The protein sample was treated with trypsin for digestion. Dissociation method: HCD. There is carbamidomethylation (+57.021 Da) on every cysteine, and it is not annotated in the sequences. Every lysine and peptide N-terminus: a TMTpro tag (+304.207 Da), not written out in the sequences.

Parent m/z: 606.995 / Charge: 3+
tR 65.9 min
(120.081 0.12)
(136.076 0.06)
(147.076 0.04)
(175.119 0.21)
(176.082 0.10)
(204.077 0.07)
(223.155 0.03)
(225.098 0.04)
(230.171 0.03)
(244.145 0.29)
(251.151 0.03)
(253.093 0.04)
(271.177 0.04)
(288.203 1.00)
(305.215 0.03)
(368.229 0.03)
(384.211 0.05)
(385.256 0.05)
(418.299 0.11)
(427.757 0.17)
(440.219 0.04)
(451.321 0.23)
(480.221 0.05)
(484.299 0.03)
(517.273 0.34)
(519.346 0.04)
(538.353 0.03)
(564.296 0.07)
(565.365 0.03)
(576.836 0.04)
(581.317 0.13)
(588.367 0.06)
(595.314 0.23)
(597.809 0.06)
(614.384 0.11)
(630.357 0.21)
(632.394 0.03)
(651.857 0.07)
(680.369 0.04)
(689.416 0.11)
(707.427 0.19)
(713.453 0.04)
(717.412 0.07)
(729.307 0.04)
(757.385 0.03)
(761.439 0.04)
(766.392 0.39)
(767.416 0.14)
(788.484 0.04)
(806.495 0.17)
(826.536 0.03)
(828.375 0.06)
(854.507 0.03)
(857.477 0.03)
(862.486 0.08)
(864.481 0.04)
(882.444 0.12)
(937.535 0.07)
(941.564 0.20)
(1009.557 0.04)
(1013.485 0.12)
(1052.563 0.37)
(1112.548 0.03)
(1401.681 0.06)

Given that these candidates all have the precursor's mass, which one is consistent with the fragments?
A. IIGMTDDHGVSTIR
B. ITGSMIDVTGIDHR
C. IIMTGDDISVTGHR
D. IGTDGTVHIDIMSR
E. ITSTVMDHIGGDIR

The answer is E, ITSTVMDHIGGDIR.

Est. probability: 0.99
Assignments: {"288.203": "y2", "766.392": "b12^2+", "1052.563": "b7", "517.273": "y5", "595.314": "b8^2+", "175.119": "y1", "630.357": "y6", "707.427": "b4", "806.495": "b5", "767.416": "y7", "1013.485": "y9", "882.444": "y8", "418.299": "b1", "689.416": "b4-18", "937.535": "b6", "651.857": "b9^2+", "588.367": "b3-18", "1401.681": "y13", "384.211": "y7^2+", "271.177": "y2-17", "519.346": "b2", "253.093": "internal-DH", "788.484": "b5-18", "225.098": "internal-DH-28", "680.369": "b10^2+", "305.215": "tag ion", "251.151": "internal-HI", "223.155": "internal-HI-28", "757.385": "b12-18^2+", "1112.548": "y10"}